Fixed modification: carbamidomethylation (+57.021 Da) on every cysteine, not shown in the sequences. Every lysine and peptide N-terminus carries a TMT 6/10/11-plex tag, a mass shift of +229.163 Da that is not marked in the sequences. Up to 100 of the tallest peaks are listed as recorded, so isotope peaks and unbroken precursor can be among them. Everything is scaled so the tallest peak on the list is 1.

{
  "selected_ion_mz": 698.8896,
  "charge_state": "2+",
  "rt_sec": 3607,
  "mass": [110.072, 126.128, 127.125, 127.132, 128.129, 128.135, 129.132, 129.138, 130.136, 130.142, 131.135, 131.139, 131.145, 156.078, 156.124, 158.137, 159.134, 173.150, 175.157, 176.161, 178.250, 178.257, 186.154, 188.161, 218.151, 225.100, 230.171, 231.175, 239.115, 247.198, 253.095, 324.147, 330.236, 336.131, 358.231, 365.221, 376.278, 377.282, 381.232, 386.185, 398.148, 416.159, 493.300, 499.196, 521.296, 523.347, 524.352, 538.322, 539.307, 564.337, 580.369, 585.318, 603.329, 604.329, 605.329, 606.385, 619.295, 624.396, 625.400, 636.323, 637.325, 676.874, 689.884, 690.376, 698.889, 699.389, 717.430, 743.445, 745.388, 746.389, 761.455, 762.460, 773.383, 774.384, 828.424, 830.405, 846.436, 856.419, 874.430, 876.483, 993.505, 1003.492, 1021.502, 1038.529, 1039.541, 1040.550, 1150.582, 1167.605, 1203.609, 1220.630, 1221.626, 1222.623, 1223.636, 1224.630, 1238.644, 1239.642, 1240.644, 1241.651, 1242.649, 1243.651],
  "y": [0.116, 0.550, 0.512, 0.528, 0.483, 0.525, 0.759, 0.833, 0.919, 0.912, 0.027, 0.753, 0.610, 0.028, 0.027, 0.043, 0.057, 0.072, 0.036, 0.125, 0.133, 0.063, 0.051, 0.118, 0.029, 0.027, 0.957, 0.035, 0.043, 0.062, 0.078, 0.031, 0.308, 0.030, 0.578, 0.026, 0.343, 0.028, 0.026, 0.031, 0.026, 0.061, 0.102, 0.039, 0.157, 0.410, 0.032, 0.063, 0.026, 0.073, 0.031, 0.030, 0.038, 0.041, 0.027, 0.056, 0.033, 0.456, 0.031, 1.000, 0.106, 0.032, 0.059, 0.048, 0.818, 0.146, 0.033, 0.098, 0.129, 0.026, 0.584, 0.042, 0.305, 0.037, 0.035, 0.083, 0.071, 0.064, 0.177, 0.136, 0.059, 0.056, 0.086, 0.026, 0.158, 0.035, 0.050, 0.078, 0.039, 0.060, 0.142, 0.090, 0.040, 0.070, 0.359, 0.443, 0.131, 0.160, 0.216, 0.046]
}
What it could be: {"QYDHTFK": "99%"}
Monoisotopic mass: 1395.7552 Da; Error: +6.7 ppm; Backbone bonds with an ion: 6 of 6; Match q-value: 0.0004; Observed mass: 1395.765 Da
Identified fragments: 636.32 -> b3, 230.17 -> cleaved tag, 130.14 -> reporter, 130.14 -> reporter, 129.14 -> reporter, 698.89 -> p 2+, 129.13 -> reporter, 131.14 -> reporter, 131.15 -> reporter, 761.46 -> y4, 358.23 -> b1, 126.13 -> reporter, 127.13 -> reporter, 128.14 -> reporter, 127.13 -> reporter, 128.13 -> reporter, 624.40 -> y3, 523.35 -> y2, 376.28 -> y1, 330.24 -> a1, 773.38 -> b4, 874.43 -> b5, 1039.54 -> y6, 521.30 -> b2, 699.39 -> p 2+ 13C, 876.48 -> y5, 745.39 -> a4, 110.07 -> H immonium, 637.33 -> b3 13C, 493.30 -> a2, 743.45 -> y4-H2O, 1021.50 -> b6, 253.10 -> int DH, 846.44 -> a5, 856.42 -> b5-H2O, 416.16 -> int YDH, 689.88 -> p-H2O 2+, 993.51 -> a6, 1003.49 -> b6-H2O, 606.39 -> y3-H2O, 690.38 -> p-NH3 2+, 239.12 -> int HT, 762.46 -> y4 13C, 774.38 -> b4 13C, 1040.55 -> y6 13C, 231.18 -> cleaved tag 13C, 619.30 -> b3-NH3, 524.35 -> y2 13C, 386.19 -> int HTF, 625.40 -> y3 13C, 377.28 -> y1 13C, 225.10 -> int DH-CO, 131.14 -> reporter, 381.23 -> y4 2+, 746.39 -> a4 13C

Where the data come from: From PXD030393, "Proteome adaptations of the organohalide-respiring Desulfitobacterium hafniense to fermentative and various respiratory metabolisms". Sample: Desulfitobacterium hafniense DCB-2. The sample was digested using trypsin. Spectra were recorded on Orbitrap Fusion Lumos using HCD fragmentation.